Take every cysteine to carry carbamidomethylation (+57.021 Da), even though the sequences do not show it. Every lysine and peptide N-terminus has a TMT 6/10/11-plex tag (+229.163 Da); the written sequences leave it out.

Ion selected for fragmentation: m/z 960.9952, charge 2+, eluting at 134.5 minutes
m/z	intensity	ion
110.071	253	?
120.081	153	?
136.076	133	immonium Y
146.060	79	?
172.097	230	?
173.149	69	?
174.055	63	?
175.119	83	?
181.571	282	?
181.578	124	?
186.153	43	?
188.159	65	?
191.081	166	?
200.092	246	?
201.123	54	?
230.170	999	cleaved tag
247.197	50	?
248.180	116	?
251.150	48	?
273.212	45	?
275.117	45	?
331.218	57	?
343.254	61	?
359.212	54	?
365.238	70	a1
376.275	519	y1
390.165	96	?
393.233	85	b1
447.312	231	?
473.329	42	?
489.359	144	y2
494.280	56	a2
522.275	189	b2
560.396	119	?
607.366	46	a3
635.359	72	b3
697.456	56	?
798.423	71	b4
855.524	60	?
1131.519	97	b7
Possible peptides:
1) YELYSMDWDLK - 0.99
Mods: only the fixed ones; Elemental formula: C84[13C]8H135N15[15N]2O25S; Error: +0.7 ppm; Matched intensity: 45%; Backbone bonds with an ion: 7 of 10; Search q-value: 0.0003; Protein match: Vacuolar protein sorting-associated protein 16 homolog (Vps16, Q920Q4); Protein's organism: Mus musculus; Neutral mass: 1919.976 Da; Order not shown by the fragments: S5-D7, W8-D9

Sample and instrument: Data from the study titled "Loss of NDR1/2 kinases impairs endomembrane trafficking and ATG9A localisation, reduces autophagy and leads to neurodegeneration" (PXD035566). Sampled organism(s): Mus musculus. The sample: strain: C57BL/6J background; material: hippocampus; time: postnatal day 20; extract: total proteome (phospho-enrichment flow-through), high-pH reversed-phase fraction; tmt mix: 5 control and 5 Ndr1/2 double knockout hippocampi; fraction: high-pH fraction 4. Digestion enzyme: trypsin. Fragmentation was carried out by HCD, with Orbitrap Eclipse as the instrument.